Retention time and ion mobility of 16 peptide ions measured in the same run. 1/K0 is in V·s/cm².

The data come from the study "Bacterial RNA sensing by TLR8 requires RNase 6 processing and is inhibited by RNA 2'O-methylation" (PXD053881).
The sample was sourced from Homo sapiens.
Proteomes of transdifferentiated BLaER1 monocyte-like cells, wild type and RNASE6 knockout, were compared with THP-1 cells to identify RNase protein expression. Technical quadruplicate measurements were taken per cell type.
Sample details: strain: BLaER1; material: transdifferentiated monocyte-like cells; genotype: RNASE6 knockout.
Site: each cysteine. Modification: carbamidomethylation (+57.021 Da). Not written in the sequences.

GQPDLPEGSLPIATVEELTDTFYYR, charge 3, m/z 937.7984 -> 1/K0 1.020, RT 94.7 min
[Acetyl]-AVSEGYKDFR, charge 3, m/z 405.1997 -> 1/K0 0.718, RT 12.8 min
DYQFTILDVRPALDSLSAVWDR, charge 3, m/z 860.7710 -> 1/K0 0.976, RT 94.2 min
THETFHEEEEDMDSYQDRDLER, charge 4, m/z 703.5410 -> 1/K0 0.926, RT 34.2 min
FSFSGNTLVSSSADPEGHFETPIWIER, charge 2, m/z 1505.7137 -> 1/K0 1.413, RT 83.8 min
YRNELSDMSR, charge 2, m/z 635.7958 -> 1/K0 0.919, RT 15.0 min
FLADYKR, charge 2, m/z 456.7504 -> 1/K0 0.820, RT 14.0 min
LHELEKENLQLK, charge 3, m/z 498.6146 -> 1/K0 0.798, RT 24.2 min
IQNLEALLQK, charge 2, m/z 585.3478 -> 1/K0 0.886, RT 63.6 min
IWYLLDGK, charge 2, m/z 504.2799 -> 1/K0 0.832, RT 69.9 min
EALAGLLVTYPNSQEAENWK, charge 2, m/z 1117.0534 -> 1/K0 1.221, RT 79.2 min
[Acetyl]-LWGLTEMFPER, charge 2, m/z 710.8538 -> 1/K0 0.964, RT 91.4 min
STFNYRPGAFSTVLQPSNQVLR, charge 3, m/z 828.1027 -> 1/K0 0.937, RT 70.9 min
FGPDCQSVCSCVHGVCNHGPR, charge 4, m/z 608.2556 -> 1/K0 0.853, RT 34.0 min
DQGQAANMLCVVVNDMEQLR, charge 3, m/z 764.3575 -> 1/K0 0.987, RT 94.2 min
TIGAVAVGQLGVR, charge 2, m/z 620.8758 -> 1/K0 0.917, RT 54.1 min